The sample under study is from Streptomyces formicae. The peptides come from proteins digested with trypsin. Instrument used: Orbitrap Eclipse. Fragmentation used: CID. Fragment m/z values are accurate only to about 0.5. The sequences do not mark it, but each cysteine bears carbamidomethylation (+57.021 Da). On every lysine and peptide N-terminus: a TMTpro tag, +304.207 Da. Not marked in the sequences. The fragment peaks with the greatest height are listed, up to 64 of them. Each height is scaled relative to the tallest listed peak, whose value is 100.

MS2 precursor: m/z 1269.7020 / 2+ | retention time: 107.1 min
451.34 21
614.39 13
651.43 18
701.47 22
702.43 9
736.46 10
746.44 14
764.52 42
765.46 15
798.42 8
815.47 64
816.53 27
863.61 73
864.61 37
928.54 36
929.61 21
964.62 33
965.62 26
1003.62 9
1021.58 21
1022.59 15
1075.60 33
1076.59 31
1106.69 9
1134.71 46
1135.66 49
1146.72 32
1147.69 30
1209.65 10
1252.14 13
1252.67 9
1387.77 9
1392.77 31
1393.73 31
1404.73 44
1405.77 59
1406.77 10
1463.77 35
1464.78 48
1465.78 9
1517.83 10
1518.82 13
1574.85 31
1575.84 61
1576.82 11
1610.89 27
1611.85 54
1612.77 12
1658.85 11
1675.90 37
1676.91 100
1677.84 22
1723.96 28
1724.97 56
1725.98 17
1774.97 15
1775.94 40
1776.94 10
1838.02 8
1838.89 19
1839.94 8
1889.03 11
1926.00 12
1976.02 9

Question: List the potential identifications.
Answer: ATSSLVTGIEEAFINSYK, probability 99%

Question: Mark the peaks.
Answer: 451.34 y1; 614.39 y2; 651.43 b4; 701.47 y3; 702.43 y3 13C; 736.46 a5; 746.44 b5-H2O; 764.52 b5; 765.46 b5 13C; 798.42 y4-NH3; 815.47 y4; 816.53 y4 13C; 863.61 b6; 864.61 b6 13C; 928.54 y5; 929.61 y5 13C; 964.62 b7; 965.62 b7 13C; 1003.62 b8-H2O; 1021.58 b8; 1022.59 b8 13C; 1075.60 y6; 1106.69 a9; 1134.71 b9; 1146.72 y7; 1387.77 y9-NH3; 1392.77 b11; 1393.73 b11 13C; 1404.73 y9; 1463.77 b12; 1517.83 y10; 1574.85 y11; 1610.89 b13; 1658.85 y12-NH3; 1675.90 y12; 1723.96 b14; 1774.97 y13; 1838.02 b15

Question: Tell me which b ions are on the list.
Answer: b4, b5, b6, b7, b8, b9, b11, b12, b13, b14 and b15.

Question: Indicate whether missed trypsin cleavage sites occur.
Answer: Zero missed sites.

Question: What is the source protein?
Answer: Geranyl diphosphate 2-C-methyltransferase (KY5_0685, A0A291Q2F3), residues 266 to 283.

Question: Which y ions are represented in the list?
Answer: y1, y2, y3, y4, y5, y6, y7, y9, y10, y11, y12 and y13.